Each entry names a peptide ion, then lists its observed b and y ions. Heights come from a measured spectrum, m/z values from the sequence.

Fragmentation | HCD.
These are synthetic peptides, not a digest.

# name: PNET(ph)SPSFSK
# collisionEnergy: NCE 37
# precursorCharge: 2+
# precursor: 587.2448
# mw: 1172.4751
• 147.1128 → 48 y1
• 212.1030 → 91 b2
• 234.1448 → 71 y2
• 341.1456 → 31 b3
• 381.2133 → 34 y3
• 468.2453 → 13 y4
• 565.2980 → 100 y5
• 652.3301 → 61 y6
• 833.3441 → 4 y7
$$$$

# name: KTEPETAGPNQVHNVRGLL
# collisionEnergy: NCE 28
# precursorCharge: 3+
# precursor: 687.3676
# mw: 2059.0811
• 132.1019 → 1 y1
• 230.1499 → 7 b2
• 359.1925 → 26 b3
• 404.7430 → 22 y7++
• 454.2773 → 6 y8++
• 458.3085 → 7 y4
• 513.2485 → 6 b10++
• 557.3770 → 8 y5
• 575.3280 → 2 y10++
• 577.2778 → 14 b11++
• 585.2878 → 4 b5
• 623.8544 → 10 y11++
• 626.8120 → 4 b12++
• 652.3651 → 24 y12++
• 671.4199 → 24 y6
• 686.3356 → 4 b6
• 687.8837 → 16 y13++
• 695.3415 → 6 b13++
• 738.4075 → 18 y14++
• 752.3630 → 5 b14++
• 757.3727 → 6 b7
• 801.8972 → 3 b15++
• 802.9288 → 6 y15++
• 808.4788 → 48 y7
• 814.3941 → 10 b8
• 851.4552 → 100 y16++
• 907.5472 → 14 y8
• 915.9765 → 14 y17++
• 966.5003 → 23 y18++
• 1025.4899 → 5 b10
• 1035.6058 → 5 y9
• 1153.5483 → 3 b11
• 1246.7015 → 4 y11
• 1252.6168 → 3 b12
• 1303.7229 → 4 y12
$$$$

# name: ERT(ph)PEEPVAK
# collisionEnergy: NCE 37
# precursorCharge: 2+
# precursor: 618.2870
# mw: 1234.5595
• 147.1128 → 54 y1
• 218.1499 → 100 y2
• 286.1510 → 10 b2
• 317.2183 → 6 y3
• 411.6551 → 5 b6++
• 414.2711 → 51 y4
• 460.1815 → 7 b7++
• 467.1650 → 29 b3
• 543.3137 → 7 y5
• 693.2604 → 12 b5
• 769.4091 → 31 y7
• 822.3029 → 54 b6
• 1018.4241 → 10 b8
• 1089.4612 → 4 b9
$$$$